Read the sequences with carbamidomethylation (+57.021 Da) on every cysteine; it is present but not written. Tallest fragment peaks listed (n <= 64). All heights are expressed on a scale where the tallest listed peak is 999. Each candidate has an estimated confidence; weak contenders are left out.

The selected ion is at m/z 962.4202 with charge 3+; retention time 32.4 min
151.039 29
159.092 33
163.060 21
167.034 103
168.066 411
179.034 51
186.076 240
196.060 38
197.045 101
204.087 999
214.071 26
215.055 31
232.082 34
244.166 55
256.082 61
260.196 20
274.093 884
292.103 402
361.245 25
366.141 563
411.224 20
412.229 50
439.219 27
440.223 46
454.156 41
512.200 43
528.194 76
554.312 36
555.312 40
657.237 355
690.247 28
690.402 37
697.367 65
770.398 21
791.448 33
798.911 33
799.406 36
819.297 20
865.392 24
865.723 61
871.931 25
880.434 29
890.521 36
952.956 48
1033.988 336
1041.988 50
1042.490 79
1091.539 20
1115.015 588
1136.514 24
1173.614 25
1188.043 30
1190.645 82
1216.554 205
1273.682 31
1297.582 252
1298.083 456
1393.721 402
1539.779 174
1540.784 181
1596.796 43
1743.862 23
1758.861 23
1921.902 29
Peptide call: WN[Glycan:HexNAc3Hex4Fuc1NeuAc1]VTSLETLK (prob. 90%)
PTMs: an N-glycan of composition HexNAc3Hex4Fuc1NeuAc1 on N2
Chemical formula: C119H193N17O64
Calculated monoisotopic mass: 2884.2370 Da
Explained intensity: 64%
Bonds covered: 5 of 9
Species: Homo sapiens
Precursor neutral mass: 2884.239 Da
Order not shown by the fragments: W1-N2, S5-E7, L9-K10
What each peak is:
y2: 260.196
y3: 361.245
y6: 690.402
y7: 791.448
y8: 890.521
oxonium HexNAc-2H2O: 168.066
oxonium HexNAc-H2O: 186.076
oxonium HexNAc: 204.087
oxonium NeuAc-H2O: 274.093
oxonium NeuAc: 292.103
oxonium HexHexNAc: 366.141
oxonium HexHexNAcFuc: 512.200
oxonium Hex2HexNAc: 528.194
oxonium HexHexNAcNeuAc: 657.237
Y1 2+: 697.367
Y1+Fuc 2+: 770.398
Y2 2+: 798.911
Y2+Fuc 2+: 871.931
Y5 2+: 1041.988
Y0: 1190.645
Y1: 1393.721
Y1+Fuc: 1539.779
Y2: 1596.796
Y3: 1758.861
W immonium: 159.092
Y2 2+ M+1: 799.406
Y5 2+ M+1: 1042.490
Y1+Fuc M+1: 1540.784

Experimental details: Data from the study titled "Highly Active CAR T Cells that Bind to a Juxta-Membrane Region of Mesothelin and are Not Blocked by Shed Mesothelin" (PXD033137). Organism of origin: Homo sapiens. Peptides were produced with trypsin as the protease. Recorded on Orbitrap Fusion.